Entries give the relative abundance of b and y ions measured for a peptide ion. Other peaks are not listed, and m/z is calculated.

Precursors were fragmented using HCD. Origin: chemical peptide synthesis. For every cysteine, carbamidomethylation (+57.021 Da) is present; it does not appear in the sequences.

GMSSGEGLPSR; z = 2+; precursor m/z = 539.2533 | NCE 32
175.12 11 y1+
189.07 38 b2+
262.15 5 y2+
276.10 14 b3+
359.20 100 y3+
363.13 1 b4+
401.71 1 y8++
445.22 2 y9++
472.29 13 y4+
529.31 86 y5+
549.20 1 b6+
658.35 28 y6+
715.37 79 y7+
802.41 59 y8+
889.44 97 y9+

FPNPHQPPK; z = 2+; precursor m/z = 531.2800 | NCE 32
147.11 8 y1+
244.17 23 y2+
245.13 21 b2+
303.67 14 y5++
341.22 99 y3+
352.20 19 y6++
359.17 15 b3+
361.17 6 b6++
409.22 15 y7++
409.70 6 b7++
456.22 1 b4+
457.75 100 y8++
469.28 9 y4+
593.28 7 b5+
606.34 13 y5+
703.39 71 y6+
721.34 25 b6+
817.43 23 y7+
914.48 7 y8+

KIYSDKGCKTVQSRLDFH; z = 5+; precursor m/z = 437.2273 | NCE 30
156.08 100 y1+
242.19 3 b2+
303.15 56 y2+
334.51 2 y8+++
387.70 11 y6++
405.25 2 b3+
410.89 2 y10+++
418.17 3 y3+
451.73 46 y7++
464.23 5 y11+++
476.73 3 b8++
483.24 32 y12+++
499.26 3 b13+++
501.26 38 y8++
525.94 21 y13+++
531.26 2 y4+
540.78 3 b9++
551.79 25 y9++
564.28 10 y14+++
591.30 5 b10++
593.29 52 y15+++
607.31 8 b5+
615.83 9 y10++
647.65 33 y16+++
687.36 2 y5+
695.85 3 y11++
724.36 10 y12++
748.38 2 b13++
774.39 6 y6+
788.41 1 y13++
845.92 1 y14++
889.44 1 y15++
902.45 7 y7+
952.46 3 b8+
1001.52 1 y8+
1102.56 1 y9+

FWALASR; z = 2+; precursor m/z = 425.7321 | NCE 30
175.12 5 y1+
262.15 2 y2+
333.19 7 y3+
334.15 13 b2+
405.19 3 b3+
446.27 19 y4+
517.31 100 y5+
703.39 17 y6+

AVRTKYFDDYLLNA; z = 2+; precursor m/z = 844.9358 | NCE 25
171.11 3 b2+
204.10 33 y2+
317.18 20 y3+
327.21 9 b3+
430.27 5 y4+
491.26 4 b8++
548.77 9 b9++
556.36 8 b5+
593.33 4 y5+
630.31 23 b10++
686.85 100 b11++
719.42 11 b6+
743.39 89 b12++
800.41 43 b13++
809.42 9 y13++
866.49 11 b7+
981.52 18 b8+
1096.54 20 b9+
1259.61 12 b10+
1372.69 24 b11+
1485.77 13 b12+

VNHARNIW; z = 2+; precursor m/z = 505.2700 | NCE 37
205.10 33 y1+
214.12 7 b2+
289.66 7 b5++
318.18 4 y2+
346.68 25 b6++
351.18 10 b3+
398.71 47 y6++
422.21 3 b4+
455.74 14 y7++
578.32 6 b5+
588.33 24 y4+
659.36 100 y5+
692.36 29 b6+
796.42 60 y6+
805.44 6 b7+
910.46 21 y7+

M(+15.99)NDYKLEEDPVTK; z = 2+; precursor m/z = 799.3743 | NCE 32
147.11 25 y1+
248.16 96 y2+
262.09 19 b2+
347.23 9 y3+
377.11 34 b3+
444.28 100 y4+
540.18 13 b4+
559.31 6 y5+
626.26 8 b10++
688.35 9 y6+
781.35 21 b6+
817.39 11 y7+
910.40 6 b7+
930.48 26 y8+
1039.44 8 b8+
1058.57 15 y9+
1154.47 36 b9+
1221.64 6 y10+